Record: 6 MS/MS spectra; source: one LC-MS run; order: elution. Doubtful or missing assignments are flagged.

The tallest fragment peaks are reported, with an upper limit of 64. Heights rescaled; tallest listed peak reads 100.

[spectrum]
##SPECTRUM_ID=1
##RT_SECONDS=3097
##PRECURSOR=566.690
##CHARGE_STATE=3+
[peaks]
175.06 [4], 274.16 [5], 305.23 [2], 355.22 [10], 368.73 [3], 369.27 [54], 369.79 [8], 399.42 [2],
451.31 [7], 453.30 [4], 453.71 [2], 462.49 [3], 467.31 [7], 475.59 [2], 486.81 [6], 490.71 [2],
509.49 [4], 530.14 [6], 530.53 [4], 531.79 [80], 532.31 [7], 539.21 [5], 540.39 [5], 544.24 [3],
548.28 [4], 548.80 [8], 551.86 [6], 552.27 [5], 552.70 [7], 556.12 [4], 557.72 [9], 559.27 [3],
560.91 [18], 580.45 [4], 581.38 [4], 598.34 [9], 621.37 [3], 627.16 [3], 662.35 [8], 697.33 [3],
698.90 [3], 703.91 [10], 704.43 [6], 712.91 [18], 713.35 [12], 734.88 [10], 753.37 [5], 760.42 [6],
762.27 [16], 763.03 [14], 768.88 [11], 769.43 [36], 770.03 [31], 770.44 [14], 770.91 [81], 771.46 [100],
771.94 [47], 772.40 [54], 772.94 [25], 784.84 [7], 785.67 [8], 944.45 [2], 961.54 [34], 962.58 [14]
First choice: [+304.2071]-K[+304.2071]PVYVQTVR
Confidence: 80%
Identified fragments: 175.06 y1; 274.16 y2; 369.27 b1++; 560.91 precursor-H2O+++; 598.34 b5++; 703.91 b7-H2O++; 712.91 b7++; 762.27 b8++; 961.54 y8; 962.58 y8 iso1

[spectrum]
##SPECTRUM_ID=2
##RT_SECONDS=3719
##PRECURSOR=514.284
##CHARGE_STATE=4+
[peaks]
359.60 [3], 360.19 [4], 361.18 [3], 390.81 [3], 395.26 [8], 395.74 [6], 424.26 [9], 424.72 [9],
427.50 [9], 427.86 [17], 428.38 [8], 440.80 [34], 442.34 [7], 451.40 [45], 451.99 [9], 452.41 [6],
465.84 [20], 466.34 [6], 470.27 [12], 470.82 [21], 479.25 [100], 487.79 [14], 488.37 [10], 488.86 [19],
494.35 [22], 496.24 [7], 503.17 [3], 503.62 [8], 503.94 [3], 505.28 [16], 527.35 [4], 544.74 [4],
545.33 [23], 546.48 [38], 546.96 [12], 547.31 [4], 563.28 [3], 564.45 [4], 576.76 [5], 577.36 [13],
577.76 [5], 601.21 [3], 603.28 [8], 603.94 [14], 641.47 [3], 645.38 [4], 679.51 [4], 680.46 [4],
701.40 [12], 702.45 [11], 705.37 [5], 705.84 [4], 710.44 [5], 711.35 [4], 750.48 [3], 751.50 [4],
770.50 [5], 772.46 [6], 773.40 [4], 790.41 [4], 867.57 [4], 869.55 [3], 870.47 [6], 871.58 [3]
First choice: unidentified

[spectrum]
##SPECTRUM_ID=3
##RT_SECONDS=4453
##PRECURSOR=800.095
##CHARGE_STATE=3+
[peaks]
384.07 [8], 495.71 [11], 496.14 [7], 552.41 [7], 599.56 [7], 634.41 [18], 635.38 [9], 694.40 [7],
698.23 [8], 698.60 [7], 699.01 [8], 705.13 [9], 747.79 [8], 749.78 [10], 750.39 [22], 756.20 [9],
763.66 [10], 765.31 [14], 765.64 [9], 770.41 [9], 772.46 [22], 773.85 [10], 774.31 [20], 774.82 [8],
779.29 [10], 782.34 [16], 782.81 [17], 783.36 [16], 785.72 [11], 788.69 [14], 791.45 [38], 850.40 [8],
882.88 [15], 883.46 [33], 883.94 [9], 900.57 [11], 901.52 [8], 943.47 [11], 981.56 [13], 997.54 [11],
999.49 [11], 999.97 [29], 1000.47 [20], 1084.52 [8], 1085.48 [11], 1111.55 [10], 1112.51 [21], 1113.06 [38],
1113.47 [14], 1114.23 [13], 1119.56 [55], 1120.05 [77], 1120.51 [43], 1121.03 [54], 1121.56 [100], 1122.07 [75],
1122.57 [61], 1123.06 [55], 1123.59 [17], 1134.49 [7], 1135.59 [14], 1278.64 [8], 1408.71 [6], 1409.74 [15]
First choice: [+304.2071]-TVEAERPGGPAELSWLPER
Confidence: 80%
Identified fragments: 384.07 y3-NH3; 495.71 b6++; 599.56 y10++; 634.41 b3; 635.38 b3 iso1; 705.13 y13++; 750.39 b12++; 770.41 y6-NH3; 782.81 y14++; 850.40 b14++; 882.88 y16++; 900.57 y7; 901.52 y7 iso1; 943.47 b15++; 999.97 b16++; 1113.06 b18++; 1408.71 y13

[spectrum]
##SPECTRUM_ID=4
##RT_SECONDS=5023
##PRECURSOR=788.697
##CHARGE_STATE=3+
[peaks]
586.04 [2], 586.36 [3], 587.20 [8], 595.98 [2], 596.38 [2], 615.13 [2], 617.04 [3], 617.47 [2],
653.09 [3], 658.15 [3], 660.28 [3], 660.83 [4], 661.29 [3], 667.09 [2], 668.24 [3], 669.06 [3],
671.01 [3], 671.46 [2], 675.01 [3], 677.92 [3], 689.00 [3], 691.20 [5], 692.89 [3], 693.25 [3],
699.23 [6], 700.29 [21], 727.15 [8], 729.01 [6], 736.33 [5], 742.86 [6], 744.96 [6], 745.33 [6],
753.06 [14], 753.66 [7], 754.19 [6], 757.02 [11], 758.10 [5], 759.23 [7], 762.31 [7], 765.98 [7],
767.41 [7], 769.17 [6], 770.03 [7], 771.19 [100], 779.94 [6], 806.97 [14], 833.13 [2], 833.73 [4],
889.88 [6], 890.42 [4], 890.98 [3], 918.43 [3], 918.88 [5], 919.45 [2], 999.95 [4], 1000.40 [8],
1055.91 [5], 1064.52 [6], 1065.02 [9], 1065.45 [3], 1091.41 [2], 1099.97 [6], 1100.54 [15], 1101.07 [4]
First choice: unassigned

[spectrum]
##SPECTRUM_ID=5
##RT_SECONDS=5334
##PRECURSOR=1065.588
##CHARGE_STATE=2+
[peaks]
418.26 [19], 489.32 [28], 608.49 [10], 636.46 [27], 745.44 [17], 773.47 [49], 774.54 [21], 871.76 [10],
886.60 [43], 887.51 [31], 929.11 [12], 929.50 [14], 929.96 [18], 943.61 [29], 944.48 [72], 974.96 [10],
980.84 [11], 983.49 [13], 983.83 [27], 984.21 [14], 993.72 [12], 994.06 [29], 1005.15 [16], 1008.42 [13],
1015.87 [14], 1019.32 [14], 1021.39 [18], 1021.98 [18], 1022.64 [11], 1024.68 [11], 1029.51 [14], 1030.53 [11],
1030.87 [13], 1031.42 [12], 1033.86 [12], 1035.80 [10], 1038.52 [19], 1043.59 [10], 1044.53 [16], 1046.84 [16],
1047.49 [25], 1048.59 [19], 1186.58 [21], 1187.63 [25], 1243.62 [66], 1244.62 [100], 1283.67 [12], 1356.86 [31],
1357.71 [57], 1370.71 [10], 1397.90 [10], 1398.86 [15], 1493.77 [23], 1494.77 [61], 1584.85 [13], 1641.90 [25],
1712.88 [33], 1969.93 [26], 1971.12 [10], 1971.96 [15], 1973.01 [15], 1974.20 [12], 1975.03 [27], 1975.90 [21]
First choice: none found

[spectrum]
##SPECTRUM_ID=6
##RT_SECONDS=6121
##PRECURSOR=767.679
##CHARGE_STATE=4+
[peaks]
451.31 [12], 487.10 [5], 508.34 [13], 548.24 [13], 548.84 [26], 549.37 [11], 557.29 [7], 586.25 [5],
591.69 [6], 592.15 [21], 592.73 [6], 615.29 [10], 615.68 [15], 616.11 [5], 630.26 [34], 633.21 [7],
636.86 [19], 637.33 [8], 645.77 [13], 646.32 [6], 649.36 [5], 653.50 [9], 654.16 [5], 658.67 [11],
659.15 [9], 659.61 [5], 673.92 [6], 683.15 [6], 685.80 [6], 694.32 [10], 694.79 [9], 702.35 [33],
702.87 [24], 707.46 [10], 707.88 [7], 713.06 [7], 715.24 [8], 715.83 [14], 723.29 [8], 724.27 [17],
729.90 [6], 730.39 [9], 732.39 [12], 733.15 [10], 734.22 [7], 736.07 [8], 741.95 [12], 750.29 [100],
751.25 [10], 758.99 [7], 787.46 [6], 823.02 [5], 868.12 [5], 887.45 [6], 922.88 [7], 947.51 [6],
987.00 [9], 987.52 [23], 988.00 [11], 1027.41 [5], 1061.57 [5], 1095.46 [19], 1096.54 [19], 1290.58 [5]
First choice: no peptide assigned

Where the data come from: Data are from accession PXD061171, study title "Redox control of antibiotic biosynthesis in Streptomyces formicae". The analysed material came from Streptomyces formicae. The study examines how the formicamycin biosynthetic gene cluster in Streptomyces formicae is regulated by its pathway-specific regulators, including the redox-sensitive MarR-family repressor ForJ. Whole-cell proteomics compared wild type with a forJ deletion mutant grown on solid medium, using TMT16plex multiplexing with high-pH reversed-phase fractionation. Conditions of this sample: material: whole-cell biomass; medium: SFM agar; time: 5 days growth. The proteins had been digested by trypsin. Fragmentation was carried out by CID, with Orbitrap Eclipse as the instrument. Fragment m/z values are accurate only to about 0.5.